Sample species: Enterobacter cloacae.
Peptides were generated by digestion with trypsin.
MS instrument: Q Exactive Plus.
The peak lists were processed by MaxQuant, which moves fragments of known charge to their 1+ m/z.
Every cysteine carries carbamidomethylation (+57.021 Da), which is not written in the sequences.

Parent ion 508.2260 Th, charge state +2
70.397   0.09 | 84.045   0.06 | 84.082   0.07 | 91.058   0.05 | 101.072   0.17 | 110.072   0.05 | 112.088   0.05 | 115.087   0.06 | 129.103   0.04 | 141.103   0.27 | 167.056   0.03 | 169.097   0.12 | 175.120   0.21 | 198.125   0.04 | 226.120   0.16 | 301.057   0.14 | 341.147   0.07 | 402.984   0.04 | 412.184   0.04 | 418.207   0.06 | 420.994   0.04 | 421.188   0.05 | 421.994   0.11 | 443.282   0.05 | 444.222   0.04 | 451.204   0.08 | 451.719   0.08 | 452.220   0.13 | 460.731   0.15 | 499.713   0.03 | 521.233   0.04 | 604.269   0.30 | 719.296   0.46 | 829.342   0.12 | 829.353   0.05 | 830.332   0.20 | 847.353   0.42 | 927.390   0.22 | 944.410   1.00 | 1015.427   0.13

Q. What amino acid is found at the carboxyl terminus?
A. R (arginine).

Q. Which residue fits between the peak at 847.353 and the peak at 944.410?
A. Here the gap is 97.057, a match for proline (P) with its residue mass of 97.053.

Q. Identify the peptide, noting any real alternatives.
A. {"APQDGEQDR": "99%"}

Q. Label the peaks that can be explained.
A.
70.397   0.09 unknown | 84.045   0.06 E-H2O immonium | 84.082   0.07 unknown | 91.058   0.05 unknown | 101.072   0.17 Q immonium | 110.072   0.05 unknown | 112.088   0.05 R-NH3 immonium | 115.087   0.06 unknown | 129.103   0.04 unknown | 141.103   0.27 a2 | 167.056   0.03 unknown | 169.097   0.12 b2 | 175.120   0.21 y1 | 198.125   0.04 internal-PQ-CO | 226.120   0.16 internal-PQ | 301.057   0.14 unknown | 341.147   0.07 internal-PQD | 402.984   0.04 unknown | 412.184   0.04 b4 | 418.207   0.06 y3 | 420.994   0.04 unknown | 421.188   0.05 unknown | 421.994   0.11 unknown | 443.282   0.05 unknown | 444.222   0.04 unknown | 451.204   0.08 unknown | 451.719   0.08 unknown | 452.220   0.13 unknown | 460.731   0.15 unknown | 499.713   0.03 parent-NH3++ | 521.233   0.04 unknown | 604.269   0.30 y5 | 719.296   0.46 y6 | 829.342   0.12 y7-H2O | 829.353   0.05 unknown | 830.332   0.20 y7-NH3 | 847.353   0.42 y7 | 927.390   0.22 y8-NH3 | 944.410   1.00 y8 | 1015.427   0.13 unknown

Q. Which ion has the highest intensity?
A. m/z 944.410 represents y8, namely the last 8 residues (PQDGEQDR), charge 1+.

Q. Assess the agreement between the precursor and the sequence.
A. +0.8 ppm, based on a calculated m/z of 508.2256.